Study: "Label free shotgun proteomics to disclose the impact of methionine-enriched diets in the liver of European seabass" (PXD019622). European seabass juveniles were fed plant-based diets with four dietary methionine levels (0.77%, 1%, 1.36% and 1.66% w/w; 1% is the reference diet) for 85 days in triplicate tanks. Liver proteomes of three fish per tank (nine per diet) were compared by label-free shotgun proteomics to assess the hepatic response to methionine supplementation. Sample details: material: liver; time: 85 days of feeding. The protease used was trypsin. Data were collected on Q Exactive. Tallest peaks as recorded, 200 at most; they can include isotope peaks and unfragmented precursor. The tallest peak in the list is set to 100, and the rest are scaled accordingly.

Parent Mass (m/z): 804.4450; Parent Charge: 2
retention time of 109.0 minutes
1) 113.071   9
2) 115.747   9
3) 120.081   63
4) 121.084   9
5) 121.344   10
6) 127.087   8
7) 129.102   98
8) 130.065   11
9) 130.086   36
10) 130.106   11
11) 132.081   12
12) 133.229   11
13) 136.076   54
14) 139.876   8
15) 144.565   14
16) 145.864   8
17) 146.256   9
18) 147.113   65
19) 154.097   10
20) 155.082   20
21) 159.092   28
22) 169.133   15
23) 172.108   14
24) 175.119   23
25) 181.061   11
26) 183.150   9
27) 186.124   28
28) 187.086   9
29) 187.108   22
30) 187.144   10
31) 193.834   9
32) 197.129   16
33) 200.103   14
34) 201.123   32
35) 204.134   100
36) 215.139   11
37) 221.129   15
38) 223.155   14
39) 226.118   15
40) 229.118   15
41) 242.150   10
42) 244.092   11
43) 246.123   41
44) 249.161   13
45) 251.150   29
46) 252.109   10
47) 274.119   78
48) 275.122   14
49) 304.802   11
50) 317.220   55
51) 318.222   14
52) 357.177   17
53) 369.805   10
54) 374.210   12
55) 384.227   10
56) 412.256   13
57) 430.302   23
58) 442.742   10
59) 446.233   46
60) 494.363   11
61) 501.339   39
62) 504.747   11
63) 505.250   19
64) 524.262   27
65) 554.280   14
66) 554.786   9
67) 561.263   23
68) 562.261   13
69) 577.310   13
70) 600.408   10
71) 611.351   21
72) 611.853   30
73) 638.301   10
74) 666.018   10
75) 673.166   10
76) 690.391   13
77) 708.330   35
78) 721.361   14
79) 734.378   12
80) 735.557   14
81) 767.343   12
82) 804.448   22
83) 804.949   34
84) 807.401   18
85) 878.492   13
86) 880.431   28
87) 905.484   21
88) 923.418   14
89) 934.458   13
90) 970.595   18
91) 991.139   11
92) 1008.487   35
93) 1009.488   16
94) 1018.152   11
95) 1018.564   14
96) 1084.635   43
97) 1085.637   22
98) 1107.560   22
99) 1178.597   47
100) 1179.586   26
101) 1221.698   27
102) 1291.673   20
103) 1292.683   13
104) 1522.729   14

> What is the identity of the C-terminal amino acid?
Residue: lysine (K).

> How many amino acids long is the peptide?
14 residues in total.

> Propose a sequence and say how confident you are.
SWLHNELQVALLGK - 0.99

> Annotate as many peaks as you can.
y2 204.134, y1-H2O 129.102, b2 274.119, y1 147.113, y3 317.220, b10 1178.597, y10 1084.635, a2 246.123, y5 501.339, y1-NH3 130.086, b8 1008.487, precursor(2+)+i 804.949, y11(2+)+i 611.853, int. LH 251.150, b7 880.431, immonium W 159.092, y2-H2O 186.124, y11 1221.698, b4 524.262, y4 430.302, y2-NH3 187.108, y10+i 1085.637, precursor(2+) 804.448, b9 1107.560, y11(2+) 611.351, b11 1291.673, y9 970.595, int. NEL 357.177, b8+i 1009.488, y3+i 318.222, b9(2+) 554.280, b2+i 275.122, int. LH-CO 223.155, int. LQVA 412.256, b11+i 1292.683, b6 767.343, b8(2+) 504.747, int. NE 244.092, y1-H2O+i 130.106, y6 600.408, b5 638.301, int. HN 252.109, int. LQ 242.150, b9(2+)+i 554.786

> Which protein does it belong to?
NADH-ubiquinone oxidoreductase 75 kDa subunit, mitochondrial (A0A8C4GNS2), residues 446 to 459; it is shared, with other genes numbering 4.